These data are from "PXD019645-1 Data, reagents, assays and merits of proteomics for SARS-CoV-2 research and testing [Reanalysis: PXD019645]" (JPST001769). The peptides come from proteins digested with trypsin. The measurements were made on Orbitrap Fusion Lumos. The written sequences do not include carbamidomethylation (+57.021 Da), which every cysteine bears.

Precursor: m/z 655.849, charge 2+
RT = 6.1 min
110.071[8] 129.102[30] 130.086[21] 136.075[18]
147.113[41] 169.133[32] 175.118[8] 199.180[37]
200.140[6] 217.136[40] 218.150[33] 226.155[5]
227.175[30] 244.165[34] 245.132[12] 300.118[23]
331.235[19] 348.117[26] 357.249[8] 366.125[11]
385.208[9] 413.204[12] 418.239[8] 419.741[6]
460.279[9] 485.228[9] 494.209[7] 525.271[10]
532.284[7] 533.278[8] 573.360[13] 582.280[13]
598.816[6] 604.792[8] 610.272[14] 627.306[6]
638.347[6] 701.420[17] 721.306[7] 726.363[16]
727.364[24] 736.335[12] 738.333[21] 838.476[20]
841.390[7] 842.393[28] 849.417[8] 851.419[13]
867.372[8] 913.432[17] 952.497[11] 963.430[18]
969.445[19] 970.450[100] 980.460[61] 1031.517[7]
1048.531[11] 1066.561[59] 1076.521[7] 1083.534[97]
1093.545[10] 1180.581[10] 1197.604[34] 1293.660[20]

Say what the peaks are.
y1 (147.113) | y2 (218.150) | y3 (331.235) | y4 (460.279) | y5 (573.360) | y6 (701.420) | y7 (838.476) | y7²⁺ (419.741) | y9 (1066.561) | y10 (1197.604) | b2 (245.132) | b5 (610.272) | b6 (738.333) | b7 (851.419) | b8 (980.460) | b9 (1093.545) | y1-H2O (129.102) | y1-NH3 (130.086) | y2-H2O (200.140) | y9-NH3²⁺ (525.271) | y10-NH3 (1180.581) | b6-NH3 (721.306) | b8-NH3 (963.430) | b9-NH3 (1076.521) | a2 (217.136) | a5 (582.280) | internal NNHQ (494.209) | imm. H (110.071)

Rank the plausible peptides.
LMNNHQLELAK 0.99

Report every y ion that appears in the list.
y1, y2, y3, y4, y5, y6, y7, y9 and y10.

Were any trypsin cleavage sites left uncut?
Count: 0.

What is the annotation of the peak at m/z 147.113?
m/z 147.113 is labelled y1, which refers to the last residue (K), charge 1+.